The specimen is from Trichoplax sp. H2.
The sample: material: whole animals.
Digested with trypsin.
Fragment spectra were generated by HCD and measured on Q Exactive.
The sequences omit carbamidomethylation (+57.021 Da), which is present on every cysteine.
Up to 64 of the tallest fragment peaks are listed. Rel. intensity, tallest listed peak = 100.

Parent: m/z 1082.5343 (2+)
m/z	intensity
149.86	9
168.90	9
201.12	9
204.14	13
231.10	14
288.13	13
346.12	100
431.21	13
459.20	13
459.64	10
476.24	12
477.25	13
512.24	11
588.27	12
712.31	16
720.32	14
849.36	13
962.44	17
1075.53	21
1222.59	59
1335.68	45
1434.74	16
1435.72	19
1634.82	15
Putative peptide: TEDIAEAVIFLIEDESNAGK (prob. 99%)
Calculated mass: 2163.0583 Da
Error: -2.0 ppm
From protein: 15-hydroxyprostaglandin dehydrogenase [NAD(+)] (TRIADDRAFT_37607, B3RVY5)
Measured neutral mass: 2163.054 Da
Peak labels: 204.14 y(2), 231.10 b(2), 346.12 b(3), 431.21 a(4), 459.20 b(4), 476.24 y(5), 512.24 b(5)-H2O, 712.31 b(7)-H2O, 720.32 y(7), 849.36 y(8), 962.44 y(9), 1075.53 y(10), 1222.59 y(11), 1335.68 y(12), 1434.74 y(13), 1634.82 y(15)